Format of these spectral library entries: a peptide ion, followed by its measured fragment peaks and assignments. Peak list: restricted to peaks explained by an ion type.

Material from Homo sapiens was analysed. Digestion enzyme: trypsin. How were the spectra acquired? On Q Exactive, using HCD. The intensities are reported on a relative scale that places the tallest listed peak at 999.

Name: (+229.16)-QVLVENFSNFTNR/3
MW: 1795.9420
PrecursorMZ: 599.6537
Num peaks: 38
120.081 448 F immonium
158.092 33 y1-NH3
175.119 165 y1
201.123 17 int(VE-CO)
202.082 47 int(SN)
226.082 105 int(EN-H2O)
229.118 47 int(VE)
230.170 220 cleaved tag
234.123 80 int(NF-CO)
244.092 40 int(EN)
262.118 69 int(NF)
272.135 74 y2-NH3
289.161 67 y2
330.233 79 a1
349.150 38 int(NFS)
358.228 504 b1
373.183 61 y3-NH3
390.209 145 y3
429.302 146 a2
457.297 934 b2
520.251 42 y4-NH3
537.278 173 y4
542.385 68 a3
570.381 999 b3
634.294 81 y5-NH3
641.453 35 a4
651.321 211 y5
669.449 472 b4
720.343 34 y6-H2O
721.326 55 y6-NH3
738.352 412 y6
770.492 31 a5
798.492 290 b5
885.419 123 y7
912.535 151 b6
982.437 49 y8-NH3
999.463 93 y8
1111.478 38 y9-NH3
Assignment confidence: 99%

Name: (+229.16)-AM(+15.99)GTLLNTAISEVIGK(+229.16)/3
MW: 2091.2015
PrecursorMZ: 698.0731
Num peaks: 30
173.128 33 int(IS-CO)
183.113 45 int(IS-H2O)
198.087 138 int(NT-H2O)
201.123 57 int(IS)
216.098 82 int(NT)
217.082 72 int(SE)
228.134 38 int(LN)
230.170 250 cleaved tag
316.150 51 int(SEV)
376.275 247 y1
433.297 999 y2
546.381 540 y3
588.301 47 b4-H2O
606.312 142 b4
645.450 190 y4
655.397 65 b5-CH4SO
691.404 36 a5
701.385 37 b5-H2O
719.396 457 b5
768.480 74 b6-CH4SO
774.493 72 y5
832.480 388 b6
861.526 153 y6
882.526 57 b7-CH4SO
946.521 137 b7
974.609 52 y7
1029.560 29 b8-H2O
1047.569 57 b8
1054.610 31 b9-CH4SO
1118.608 135 b9
Assignment confidence: 99%

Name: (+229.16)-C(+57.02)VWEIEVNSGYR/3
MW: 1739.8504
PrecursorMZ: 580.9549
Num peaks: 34
136.076 156 Y immonium
158.092 93 y1-NH3
159.092 301 W immonium
175.119 197 y1
202.082 40 int(NS)
215.139 81 int(EI-CO)
230.170 368 cleaved tag
243.134 88 int(EI)
259.103 47 int(NSG)
321.156 63 y2-NH3
338.178 120 y2
362.206 105 a1
378.176 45 y3-NH3
390.200 518 b1
395.203 81 y3
461.274 230 a2
465.206 83 y4-NH3
482.236 172 y4
489.269 677 b2
579.251 139 y5-NH3
596.278 386 y5
647.352 131 a3
675.346 380 b3
678.320 34 y6-NH3
695.347 391 y6
776.395 164 a4
804.391 999 b4
806.377 105 y7-H2O
807.369 48 y7-NH3
824.389 375 y7
917.477 111 b5
937.474 146 y8
1046.519 83 b6
1066.512 36 y9
Assignment confidence: 99%

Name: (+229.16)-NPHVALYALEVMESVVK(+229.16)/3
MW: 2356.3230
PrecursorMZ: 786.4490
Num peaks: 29
136.076 73 Y immonium
230.171 225 cleaved tag
243.135 44 int(LE)
289.666 283 b3++
339.201 356 b4++
344.214 102 b1
348.194 39 int(ALY)
374.719 999 b5++
376.276 455 y1
431.262 850 b6++
475.345 537 y2
512.794 592 b7++
548.312 831 b8++
574.414 130 y3
578.326 226 b3
604.854 142 b9++
649.395 43 a4
661.446 286 y4
669.376 242 b10++
677.395 134 b4
748.432 139 b5
790.488 182 y5
861.516 121 b6
921.531 162 y6
933.491 39 b15-NH3++
1020.595 67 y7
1024.579 72 b7
1095.617 86 b8
1337.742 38 b10
Assignment confidence: 99%

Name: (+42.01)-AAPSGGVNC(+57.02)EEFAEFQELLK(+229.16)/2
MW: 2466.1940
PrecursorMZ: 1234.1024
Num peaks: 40
157.097 61 a2
167.081 67 b2-H2O
185.092 100 b2
214.119 46 int(VN)
224.103 162 int(PSG-H2O)
230.170 300 cleaved tag
242.113 108 int(PSG)
271.140 62 int(GVN)
275.081 112 int(NC(+57.02))
276.134 59 int(FQ)
290.080 65 int(C(+57.02)E)
299.135 536 int(PSGG)
301.151 28 int(SGGV)
348.155 71 int(EFA)
376.276 999 y1
398.203 245 int(PSGGV)
404.123 65 int(NC(+57.02)E)
405.176 56 int(EFQ)
408.188 63 b5-H2O
419.122 109 int(C(+57.02)EE)
483.220 90 b6
489.360 583 y2
512.247 196 int(PSGGVN)
533.165 122 int(NC(+57.02)EE)
602.444 423 y3
713.475 27 y4-H2O
731.487 352 y4
842.518 84 y5-NH3
859.546 221 y5
1006.614 408 y6
1117.647 86 y7-H2O
1135.656 371 y7
1206.693 282 y8
1353.760 260 y9
1464.799 26 y10-H2O
1482.802 185 y10
1593.841 27 y11-H2O
1611.843 58 y11
1771.877 46 y12
1885.917 73 y13
Assignment confidence: 99%